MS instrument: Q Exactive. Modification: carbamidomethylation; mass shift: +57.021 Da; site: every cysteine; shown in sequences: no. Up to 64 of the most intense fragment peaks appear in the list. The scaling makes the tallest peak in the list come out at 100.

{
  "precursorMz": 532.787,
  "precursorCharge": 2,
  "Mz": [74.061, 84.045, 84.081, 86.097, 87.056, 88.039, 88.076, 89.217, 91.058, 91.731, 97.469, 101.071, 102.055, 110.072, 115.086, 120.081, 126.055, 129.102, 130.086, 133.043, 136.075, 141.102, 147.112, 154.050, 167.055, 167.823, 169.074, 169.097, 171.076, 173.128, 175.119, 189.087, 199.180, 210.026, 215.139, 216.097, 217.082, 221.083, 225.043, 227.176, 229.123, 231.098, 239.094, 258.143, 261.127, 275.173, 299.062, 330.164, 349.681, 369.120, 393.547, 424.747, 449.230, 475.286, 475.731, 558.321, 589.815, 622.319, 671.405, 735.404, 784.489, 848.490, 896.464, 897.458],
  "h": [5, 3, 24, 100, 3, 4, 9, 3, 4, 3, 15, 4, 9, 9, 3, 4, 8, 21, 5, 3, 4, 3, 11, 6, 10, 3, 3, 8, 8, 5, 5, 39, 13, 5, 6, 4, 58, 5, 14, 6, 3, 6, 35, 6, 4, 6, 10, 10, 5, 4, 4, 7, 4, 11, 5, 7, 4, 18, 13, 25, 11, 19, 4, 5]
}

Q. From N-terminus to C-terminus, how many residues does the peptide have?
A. 9 residues in total.

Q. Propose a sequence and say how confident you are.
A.
#1 SEILM[Oxidation]SLQK (99%)

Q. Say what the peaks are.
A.
86.097  L/I immonium
217.082  b2
189.087  a2
735.404  y6
84.081  K-NH3 immonium
129.102  y1-H2O
848.490  y7
622.319  y5
199.180  int. IL-CO
671.405  y6-CH4SO
475.286  y4
147.112  y1
784.489  y7-CH4SO
330.164  b3
102.055  E immonium
424.747  y7^2+
558.321  y5-CH4SO
258.143  y2-NH3
275.173  y2
227.176  int. IL
130.086  y1-NH3
101.071  Q immonium
261.127  int. LM[Oxidation]
84.045  E-H2O immonium

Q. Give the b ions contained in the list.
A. b2 and b3.

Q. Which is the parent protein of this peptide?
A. HEAT repeat-containing protein 5B (HEATR5B, Q9P2D3), residues 154 to 162.